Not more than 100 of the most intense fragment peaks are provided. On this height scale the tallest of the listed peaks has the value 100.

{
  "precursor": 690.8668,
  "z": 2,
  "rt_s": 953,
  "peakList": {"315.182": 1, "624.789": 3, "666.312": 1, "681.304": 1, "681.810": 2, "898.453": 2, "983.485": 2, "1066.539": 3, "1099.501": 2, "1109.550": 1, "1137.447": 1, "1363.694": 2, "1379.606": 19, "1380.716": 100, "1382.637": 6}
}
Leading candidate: GTRPAPGGC(pam)IQPR
Confidence in the match: probable, 90%
Mods: propionamide on C9
Calculated monoisotopic mass: 1379.7092 Da
Mass error: +7.1 ppm
Explained intensity: 74%
Bonds covered: 3 of 12
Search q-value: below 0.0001
From protein: Calcium/calmodulin-dependent protein kinase kinase 2 (CAMKK2, Q96RR4)
Precursor neutral mass: 1379.719 Da
Identified fragments: y8 (898.45), y10 (1066.54), b3 (315.18), b11 (1109.55), parent (1380.72)

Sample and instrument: This sample is of Homo sapiens origin. The proteins were cleaved with trypsin. The mass spectrometer used for acquisition was timsTOF Pro.